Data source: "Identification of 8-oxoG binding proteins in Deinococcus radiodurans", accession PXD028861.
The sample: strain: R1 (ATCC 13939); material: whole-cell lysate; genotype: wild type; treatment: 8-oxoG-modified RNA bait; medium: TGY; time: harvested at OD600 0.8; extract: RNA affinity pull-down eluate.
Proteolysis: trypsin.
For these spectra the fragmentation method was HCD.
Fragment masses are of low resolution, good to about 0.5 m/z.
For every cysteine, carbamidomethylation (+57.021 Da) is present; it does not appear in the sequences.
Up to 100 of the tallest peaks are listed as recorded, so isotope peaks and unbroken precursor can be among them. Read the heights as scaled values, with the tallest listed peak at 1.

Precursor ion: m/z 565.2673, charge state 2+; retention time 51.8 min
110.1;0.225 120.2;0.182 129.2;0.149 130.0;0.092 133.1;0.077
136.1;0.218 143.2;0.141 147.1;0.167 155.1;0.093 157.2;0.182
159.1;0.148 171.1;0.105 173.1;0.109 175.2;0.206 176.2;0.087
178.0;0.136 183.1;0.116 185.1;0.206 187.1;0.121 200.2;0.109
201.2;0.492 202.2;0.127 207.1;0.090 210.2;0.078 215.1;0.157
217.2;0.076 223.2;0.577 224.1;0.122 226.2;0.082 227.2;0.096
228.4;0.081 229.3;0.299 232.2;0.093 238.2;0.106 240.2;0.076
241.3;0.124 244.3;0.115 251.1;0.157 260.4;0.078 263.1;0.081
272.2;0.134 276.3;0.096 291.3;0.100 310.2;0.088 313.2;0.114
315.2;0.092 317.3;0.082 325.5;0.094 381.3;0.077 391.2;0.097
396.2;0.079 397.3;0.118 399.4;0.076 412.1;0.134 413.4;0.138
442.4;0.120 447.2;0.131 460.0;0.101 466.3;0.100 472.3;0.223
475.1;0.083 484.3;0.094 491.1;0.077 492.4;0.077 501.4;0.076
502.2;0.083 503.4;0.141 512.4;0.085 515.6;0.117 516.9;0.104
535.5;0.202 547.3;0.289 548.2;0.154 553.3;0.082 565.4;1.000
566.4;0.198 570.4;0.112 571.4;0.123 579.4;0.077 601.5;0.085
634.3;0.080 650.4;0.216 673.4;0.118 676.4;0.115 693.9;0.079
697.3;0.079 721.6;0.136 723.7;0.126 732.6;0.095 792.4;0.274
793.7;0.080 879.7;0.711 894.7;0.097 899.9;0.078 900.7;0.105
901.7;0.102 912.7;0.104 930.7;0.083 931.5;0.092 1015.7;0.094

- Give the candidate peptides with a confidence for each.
  SYSAADFAAAR, 99%

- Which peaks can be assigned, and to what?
  y(1) = 175.2, y(3) = 317.3, y(5) = 535.5, y(6) = 650.4, y(7) = 721.6, y(8) = 792.4, y(9) = 879.7, b(2) = 251.1, y(1)-H2O = 157.2, b(4)-H2O = 391.2, a(2) = 223.2, a(3) = 310.2, a(4) = 381.3, imm. F = 120.2, imm. Y = 136.1

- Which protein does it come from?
  6-aminohexanoate-cyclic-dimer hydrolase (DR_0235, Q9RXS1), residues 402 to 412.

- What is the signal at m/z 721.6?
  The peak at m/z 721.6 is y(7): the last 7 residues (ADFAAAR), charge 1+.

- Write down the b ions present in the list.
  b2.